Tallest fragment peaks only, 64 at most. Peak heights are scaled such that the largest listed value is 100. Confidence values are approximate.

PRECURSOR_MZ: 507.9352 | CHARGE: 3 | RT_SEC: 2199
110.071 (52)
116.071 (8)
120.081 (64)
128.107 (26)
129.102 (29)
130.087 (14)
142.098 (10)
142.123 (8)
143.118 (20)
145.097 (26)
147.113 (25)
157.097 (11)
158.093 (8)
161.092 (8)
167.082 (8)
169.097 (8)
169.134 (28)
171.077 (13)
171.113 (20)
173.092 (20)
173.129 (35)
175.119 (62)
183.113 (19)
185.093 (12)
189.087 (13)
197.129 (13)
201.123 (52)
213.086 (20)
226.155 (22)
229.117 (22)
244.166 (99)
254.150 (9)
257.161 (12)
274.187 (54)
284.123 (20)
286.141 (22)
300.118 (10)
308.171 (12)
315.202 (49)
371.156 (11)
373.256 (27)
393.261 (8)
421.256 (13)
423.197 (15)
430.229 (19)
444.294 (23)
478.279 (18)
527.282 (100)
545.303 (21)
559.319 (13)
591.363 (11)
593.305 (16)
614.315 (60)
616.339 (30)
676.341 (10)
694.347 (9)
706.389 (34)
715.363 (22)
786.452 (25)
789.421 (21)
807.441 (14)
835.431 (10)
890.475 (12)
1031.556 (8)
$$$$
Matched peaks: 147.11 y1 +K | 244.17 y2 +P | 315.20 y3 +A | 430.23 y4 +D | 527.28 y5 +P | 614.32 y6 +S | 715.36 y7 +T | 676.34 y13 2+ | 171.11 b2 +LG | 421.26 b4 +LH | 478.28 b5 +G | 591.36 b6 +L | 706.39 b7 +D | 807.44 b8 +T | 129.10 y1-H2O | 130.09 y1-NH3 | 226.16 y2-H2O | 789.42 b8-H2O | 890.48 b9-H2O | 143.12 a2 | 393.26 a4 | 157.10 int. SP-CO | 161.09 int. TS-CO | 167.08 int. SP-H2O | 169.10 int. AP | 171.08 int. TS-H2O | 185.09 int. SP | 189.09 int. TS | 201.12 int. LD-CO | 213.09 int. PD | 229.12 int. LD | 284.12 int. PDA | 286.14 int. GLD | 300.12 int. SPD | 308.17 int. GLH | 371.16 int. SPDA | 423.20 int. HGLD | 110.07 imm. H
Rank 1: LGLHGLDTTSPDAPK
Assignment confidence: near certain
Modifications: none
Monoisotopic mass: 1520.7835 Da
Precursor mass error: +0.2 ppm
Cleavages seen: 12 of 14
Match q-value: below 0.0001
Measured neutral mass: 1520.784 Da
Order not fixed by the main ion series: L1-G2, L3-H4

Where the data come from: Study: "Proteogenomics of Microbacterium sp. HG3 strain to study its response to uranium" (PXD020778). Sample species: Microbacterium sp. Conditions of this sample: strain: HG3. Cleavage enzyme: trypsin. Data acquired on Q Exactive HF.